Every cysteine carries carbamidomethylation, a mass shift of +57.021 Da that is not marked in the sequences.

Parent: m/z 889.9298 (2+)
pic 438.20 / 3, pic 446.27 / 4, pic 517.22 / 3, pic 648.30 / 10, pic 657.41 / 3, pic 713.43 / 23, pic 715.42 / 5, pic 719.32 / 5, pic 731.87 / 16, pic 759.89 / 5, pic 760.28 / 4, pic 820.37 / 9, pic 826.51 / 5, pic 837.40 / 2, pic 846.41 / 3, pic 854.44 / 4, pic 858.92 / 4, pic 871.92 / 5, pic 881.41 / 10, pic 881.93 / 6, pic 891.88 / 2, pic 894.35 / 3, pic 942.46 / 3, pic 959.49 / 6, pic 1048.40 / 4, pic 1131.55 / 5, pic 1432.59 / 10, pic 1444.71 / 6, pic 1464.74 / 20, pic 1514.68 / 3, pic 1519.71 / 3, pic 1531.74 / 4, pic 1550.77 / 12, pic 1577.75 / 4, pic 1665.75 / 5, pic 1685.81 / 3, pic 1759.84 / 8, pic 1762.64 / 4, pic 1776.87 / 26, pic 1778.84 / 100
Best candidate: QKEFDPTITDGSLSGPS
P(correct): 90%
Modifications: none
Explained intensity: 44%
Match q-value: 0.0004
Precursor neutral mass: 1777.845 Da
Peptide ends: one end was not made by the enzyme
Stretches of unproven order: Q1-D5, P6-T7, D10-S14, G15-P16
Fragment annotation: 648.30 -> b5, 719.32 -> y8, 820.37 -> y9, 837.40 -> b16++, 846.41 -> b7, 881.41 -> precursor-NH3++, 942.46 -> b8-NH3, 959.49 -> b8, 1131.55 -> y12, 1519.71 -> b14, 1778.84 -> precursor

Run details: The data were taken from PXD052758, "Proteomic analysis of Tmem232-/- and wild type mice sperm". The sample originates from Mus musculus. Experimental condition: material: sperm from caudal epididymis; time: 8 weeks old; multiplexed genotypes: Tmem232 knockout and wild type. Protease for the digest: trypsin. Acquired on timsTOF Pro. Where isotope peaks gave a fragment's charge, it was converted to its singly charged m/z.